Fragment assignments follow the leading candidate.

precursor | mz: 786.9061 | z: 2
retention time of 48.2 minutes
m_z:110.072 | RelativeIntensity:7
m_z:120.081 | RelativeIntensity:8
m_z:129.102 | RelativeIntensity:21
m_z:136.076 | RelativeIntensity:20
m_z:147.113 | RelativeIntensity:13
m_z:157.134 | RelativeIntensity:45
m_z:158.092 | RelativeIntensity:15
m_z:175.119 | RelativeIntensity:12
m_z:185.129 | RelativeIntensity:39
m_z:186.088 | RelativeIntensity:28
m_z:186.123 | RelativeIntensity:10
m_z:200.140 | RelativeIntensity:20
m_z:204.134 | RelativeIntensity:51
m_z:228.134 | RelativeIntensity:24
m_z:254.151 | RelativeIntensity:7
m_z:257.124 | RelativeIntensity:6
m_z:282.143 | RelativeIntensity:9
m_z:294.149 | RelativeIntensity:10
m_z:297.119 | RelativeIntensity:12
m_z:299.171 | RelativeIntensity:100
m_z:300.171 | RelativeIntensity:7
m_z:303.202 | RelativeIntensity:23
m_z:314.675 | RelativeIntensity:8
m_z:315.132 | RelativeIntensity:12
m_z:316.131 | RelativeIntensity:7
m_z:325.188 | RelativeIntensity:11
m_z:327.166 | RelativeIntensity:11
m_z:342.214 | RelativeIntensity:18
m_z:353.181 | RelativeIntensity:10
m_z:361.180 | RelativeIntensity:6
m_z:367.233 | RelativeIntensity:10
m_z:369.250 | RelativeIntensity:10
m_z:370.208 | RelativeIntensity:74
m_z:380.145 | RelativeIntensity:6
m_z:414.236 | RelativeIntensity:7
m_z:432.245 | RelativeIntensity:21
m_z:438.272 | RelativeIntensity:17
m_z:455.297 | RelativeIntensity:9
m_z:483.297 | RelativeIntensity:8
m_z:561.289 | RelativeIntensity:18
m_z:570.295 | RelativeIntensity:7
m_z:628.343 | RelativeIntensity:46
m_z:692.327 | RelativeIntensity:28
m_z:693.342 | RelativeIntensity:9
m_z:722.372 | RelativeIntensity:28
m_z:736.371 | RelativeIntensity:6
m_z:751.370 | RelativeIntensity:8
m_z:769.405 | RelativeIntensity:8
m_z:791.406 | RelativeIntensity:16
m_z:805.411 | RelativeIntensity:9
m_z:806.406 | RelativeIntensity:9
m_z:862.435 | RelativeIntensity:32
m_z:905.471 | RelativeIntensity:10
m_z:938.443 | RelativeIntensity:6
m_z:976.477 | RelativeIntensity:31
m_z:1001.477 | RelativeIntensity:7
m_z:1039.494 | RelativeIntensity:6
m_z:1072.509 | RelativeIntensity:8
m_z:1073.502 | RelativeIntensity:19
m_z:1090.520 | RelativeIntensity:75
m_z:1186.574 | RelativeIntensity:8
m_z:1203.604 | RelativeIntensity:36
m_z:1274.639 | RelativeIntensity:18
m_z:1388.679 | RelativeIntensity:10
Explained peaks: y1 +K at 147.113; y2 +G at 204.134; y3 +V at 303.202; y4 +E at 432.245; y5 +E at 561.289; y6 +M at 692.327; y7 +L at 805.411; y8 +G at 862.435; y9 +N at 976.477; y10 +N at 1090.520; y11 +L at 1203.604; y12 +A at 1274.639; y13 +N at 1388.679; b2 +AL at 185.129; b3 +N at 299.171; b4 +A at 370.208; b5 +L at 483.297; y1-H2O at 129.102; y2-H2O at 186.123; y4-H2O at 414.236; y10-H2O at 1072.509; y10-NH3 at 1073.502; y11-NH3 at 1186.574; b3-NH3 at 282.143; b4-NH3 at 353.181; b8-NH3 at 751.370; a2 at 157.134; a4 at 342.214; a5 at 455.297; int. NA-CO at 158.092; int. NA at 186.088; int. LN-CO at 200.140; int. LN at 228.134
Sequence: ALNALNNGLMEEVGK - secure, 99%
Chemical formula: C66H113N19O23S
Mass error: -0.1 ppm
Share of listed intensity explained: 71%
Taxon: Psylliodes chrysocephalus
Stretches of unproven order: A1-L2

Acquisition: The analysed material came from Psylliodes chrysocephalus. Proteins were proteolysed with trypsin. MS/MS on Q Exactive, fragmentation by HCD.